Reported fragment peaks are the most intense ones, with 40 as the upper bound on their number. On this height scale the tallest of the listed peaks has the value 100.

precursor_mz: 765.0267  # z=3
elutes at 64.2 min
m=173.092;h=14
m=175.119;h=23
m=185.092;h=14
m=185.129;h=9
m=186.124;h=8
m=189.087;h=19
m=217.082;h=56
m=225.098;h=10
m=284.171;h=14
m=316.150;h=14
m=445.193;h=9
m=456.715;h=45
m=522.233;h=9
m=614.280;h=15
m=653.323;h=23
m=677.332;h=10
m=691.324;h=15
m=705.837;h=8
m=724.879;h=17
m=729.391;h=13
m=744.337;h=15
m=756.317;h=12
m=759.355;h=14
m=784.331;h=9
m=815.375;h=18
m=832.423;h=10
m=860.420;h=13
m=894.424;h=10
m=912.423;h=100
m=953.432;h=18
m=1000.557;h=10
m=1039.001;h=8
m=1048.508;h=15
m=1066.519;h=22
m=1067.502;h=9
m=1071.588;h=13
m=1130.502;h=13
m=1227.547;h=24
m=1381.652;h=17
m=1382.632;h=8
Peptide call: SEVEEGHGKLPSMPAAEEMHK
How sure: 0.99
Elemental formula: C96H153N27O34S2
Intensity explained: 72%
Protein match: Protein ITPRID2 (ITPRID2, P28290)
Location: 1192-1212
Fragment annotation:
912.423 y8
217.082 b2
456.715 y8²⁺
1227.547 y11
1066.519 b10
189.087 a2
953.432 b9
815.375 y7
1381.652 b13
614.280 y11²⁺
744.337 y6
1048.508 b10-H2O
691.324 b13²⁺
759.355 precursor-NH3³⁺
284.171 y2
185.092 internal PS
316.150 b3
860.420 y16²⁺
1130.502 y10
894.424 y8-H2O
445.193 b4
522.233 y9²⁺
186.124 internal GK
1039.001 y19²⁺

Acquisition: The study covers Homo sapiens and Mus musculus. The peptides come from proteins digested with trypsin. Instrument | Q Exactive.